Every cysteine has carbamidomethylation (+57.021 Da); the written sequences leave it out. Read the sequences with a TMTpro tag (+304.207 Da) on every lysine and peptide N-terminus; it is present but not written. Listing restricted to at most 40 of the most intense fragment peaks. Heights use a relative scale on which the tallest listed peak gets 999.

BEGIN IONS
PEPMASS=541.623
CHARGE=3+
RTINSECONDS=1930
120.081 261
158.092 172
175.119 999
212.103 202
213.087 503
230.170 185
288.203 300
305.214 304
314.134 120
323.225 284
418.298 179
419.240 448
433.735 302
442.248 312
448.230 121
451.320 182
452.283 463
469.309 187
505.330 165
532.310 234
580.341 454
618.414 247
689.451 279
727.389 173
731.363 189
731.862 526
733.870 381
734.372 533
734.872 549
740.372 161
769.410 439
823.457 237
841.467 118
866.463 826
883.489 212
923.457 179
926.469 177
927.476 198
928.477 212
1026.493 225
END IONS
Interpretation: FQCPPNRPFR
Assignment confidence: confident, 99%
Modifications: only the fixed ones | Chemical formula: C67[13C]7H112N20[15N]2O17S | Cleavages seen: 5 of 9 | Organism: Rattus norvegicus | Precursor neutral mass: 1621.847 Da | Residues whose order the peaks leave open: P4-R7, P8-F9
Peak labels: 175.119 = y1 | 419.240 = y3 | 883.489 = y7 | 442.248 = y7++ | 452.283 = b1 | 580.341 = b2 | 740.372 = b3 | 158.092 = y1-NH3 | 769.410 = y6-NH3 | 866.463 = y7-NH3 | 433.735 = y7-NH3++ | 1026.493 = y8-NH3 | 212.103 = PN internal | 120.081 = imm. F | 305.214 = intact tag

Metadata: Organism of origin: Rattus norvegicus. Sample conditions: material: whole brain. The enzyme used for digestion was trypsin. Fragmentation: HCD; instrument: Orbitrap Fusion.